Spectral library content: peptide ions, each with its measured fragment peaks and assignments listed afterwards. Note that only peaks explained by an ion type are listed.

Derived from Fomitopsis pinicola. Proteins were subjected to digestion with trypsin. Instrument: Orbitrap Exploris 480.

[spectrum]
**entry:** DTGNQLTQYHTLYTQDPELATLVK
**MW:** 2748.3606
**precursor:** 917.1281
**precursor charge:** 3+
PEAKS
129.102 <7.8%> = y1-H2O
130.088 <8.8%> = y1-NH3
136.076 <20.3%> = imm. Y
147.113 <16.5%> = y1
189.086 <36.5%> = a2
199.072 <15.3%> = b2-H2O
217.082 <25.9%> = b2
227.103 <13.2%> = int(PE)
230.114 <12.1%> = int(TQ)
243.108 <12.5%> = int(NQ)
244.094 <9.4%> = int(QD)
246.182 <14.5%> = y2
256.093 <17.2%> = b3-H2O
300.131 <10.1%> = int(GNQ)
340.186 <9.4%> = int(PEL)
345.141 <8.2%> = int(TQD)
359.263 <8.2%> = y3
370.137 <8.3%> = b4-H2O
388.147 <19.4%> = b4
402.180 <8.3%> = int(YHT)
435.769 <13.5%> = y8 2+
460.316 <11.2%> = y4
499.180 <13.5%> = b5-NH3
516.205 <15.0%> = b5
531.351 <14.8%> = y5
612.264 <16.0%> = b6-NH3
629.288 <8.2%> = b6
644.435 <12.9%> = y6
864.953 <8.8%> = y15 2+
870.529 <100.0%> = y8
937.480 <9.0%> = y16-H2O 2+
985.567 <32.2%> = y9
1052.030 <9.5%> = y18-H2O 2+
1061.037 <20.1%> = y18 2+
1108.566 <7.5%> = y19-H2O 2+
1113.604 <19.7%> = y10
1117.579 <10.4%> = y19 2+
1214.643 <28.1%> = y11
1258.633 <11.0%> = y22-NH3 2+
1372.651 <8.0%> = b12
1377.712 <26.2%> = y12
1490.797 <15.4%> = y13
1591.844 <8.2%> = y14
Posterior probability: 99%

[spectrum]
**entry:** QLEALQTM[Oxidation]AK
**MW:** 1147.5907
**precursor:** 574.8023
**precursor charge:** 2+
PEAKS
129.102 <100.0%> = y1-H2O
147.113 <23.8%> = y1
201.122 <20.8%> = y2-NH3
214.156 <53.7%> = a2
224.138 <28.8%> = b2-H2O
225.123 <39.6%> = b2-NH3
242.152 <25.7%> = b2
354.167 <48.3%> = b3-NH3
425.205 <20.0%> = b4-NH3
466.232 <19.1%> = y4
565.799 <46.4%> = parent-H2O 2+
594.285 <22.1%> = y5
714.412 <28.4%> = y7-CH4SO
778.419 <30.1%> = y7
907.455 <22.4%> = y8
Posterior probability: 99%

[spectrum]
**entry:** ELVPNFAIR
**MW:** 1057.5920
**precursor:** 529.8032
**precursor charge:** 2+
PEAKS
120.081 <49.4%> = imm. F
175.119 <34.9%> = y1
215.140 <56.1%> = a2
243.135 <41.3%> = b2
359.206 <28.0%> = y6 2+
506.305 <14.0%> = y4
620.354 <17.7%> = y5
717.409 <100.0%> = y6
816.467 <23.0%> = y7
Posterior probability: 99%

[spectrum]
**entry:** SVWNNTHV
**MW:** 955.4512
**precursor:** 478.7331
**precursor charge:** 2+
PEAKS
159.092 <39.3%> = imm. W
159.113 <100.0%> = a2
187.108 <7.8%> = b2
255.146 <20.4%> = y2
356.192 <8.3%> = y3
377.171 <19.2%> = y6-NH3 2+
385.684 <8.2%> = y6 2+
584.280 <18.8%> = y5
753.339 <8.8%> = y6-NH3
770.363 <21.9%> = y6
Posterior probability: 98%